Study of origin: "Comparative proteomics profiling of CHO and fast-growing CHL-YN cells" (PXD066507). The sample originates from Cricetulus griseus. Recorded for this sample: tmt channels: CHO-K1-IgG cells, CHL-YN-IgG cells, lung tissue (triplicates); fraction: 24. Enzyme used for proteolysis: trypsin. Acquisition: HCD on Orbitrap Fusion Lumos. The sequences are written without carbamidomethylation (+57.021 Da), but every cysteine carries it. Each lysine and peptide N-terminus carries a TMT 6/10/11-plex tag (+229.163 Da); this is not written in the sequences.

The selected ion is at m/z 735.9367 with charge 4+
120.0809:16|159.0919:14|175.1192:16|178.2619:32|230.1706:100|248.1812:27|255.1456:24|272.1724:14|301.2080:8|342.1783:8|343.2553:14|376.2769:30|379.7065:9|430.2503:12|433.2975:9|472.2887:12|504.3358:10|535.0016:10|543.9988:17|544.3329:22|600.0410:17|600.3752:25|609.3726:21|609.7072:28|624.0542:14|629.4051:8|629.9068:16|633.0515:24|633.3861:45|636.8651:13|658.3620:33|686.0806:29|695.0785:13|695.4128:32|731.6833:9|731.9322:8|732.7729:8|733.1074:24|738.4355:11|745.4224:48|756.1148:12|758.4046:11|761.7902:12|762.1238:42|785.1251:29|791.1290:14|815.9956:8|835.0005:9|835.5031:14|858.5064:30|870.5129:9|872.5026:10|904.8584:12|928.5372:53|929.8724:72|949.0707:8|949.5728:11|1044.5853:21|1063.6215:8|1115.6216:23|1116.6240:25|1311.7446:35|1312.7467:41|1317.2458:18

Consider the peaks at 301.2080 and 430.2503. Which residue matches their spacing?
Gap 129.0423: glutamate (E), residue mass 129.0426.

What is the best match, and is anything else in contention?
AELDKQEKPVAWLSSVLSPR - 99%

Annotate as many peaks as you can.
175.1192 (y1); 272.1724 (y2); 472.2887 (y4); 745.4224 (y7); 858.5064 (y8); 1044.5853 (y9); 1115.6216 (y10); 1311.7446 (y12); 835.0005 (y13²⁺); 301.2080 (b1); 430.2503 (b2); 658.3620 (b4); 636.8651 (b7²⁺); 543.9988 (b8³⁺); 609.3726 (b10³⁺); 949.0707 (b11²⁺); 633.0515 (b11³⁺); 695.0785 (b12³⁺); 732.7729 (b13³⁺); 761.7902 (b14³⁺); 255.1456 (y2-NH3); 342.1783 (y3-NH3); 731.6833 (precursor-NH3⁴⁺); 159.0919 (Imm-W); 230.1706 (tag ion); 544.3329 (b8³⁺+i); 609.7072 (b10³⁺+i); 633.3861 (b11³⁺+i); 695.4128 (b12³⁺+i); 731.9322 (precursor-NH3⁴⁺+i); 835.5031 (y13²⁺+i); 949.5728 (b11²⁺+i); 1116.6240 (y10+i); 1312.7467 (y12+i)

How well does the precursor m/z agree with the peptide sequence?
A theoretical m/z of 735.9336 puts the error at +4.2 ppm.

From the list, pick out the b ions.
b1, b2, b4, b7, b8, b10, b11, b12, b13 and b14.

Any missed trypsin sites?
Cleavage did not occur after K5; the total is 1.

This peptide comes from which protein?
Serine/threonine-protein kinase DCLK2 (I79_011199, G3HKH3), residues 197 to 216 (not unique: other genes encoding it, 3).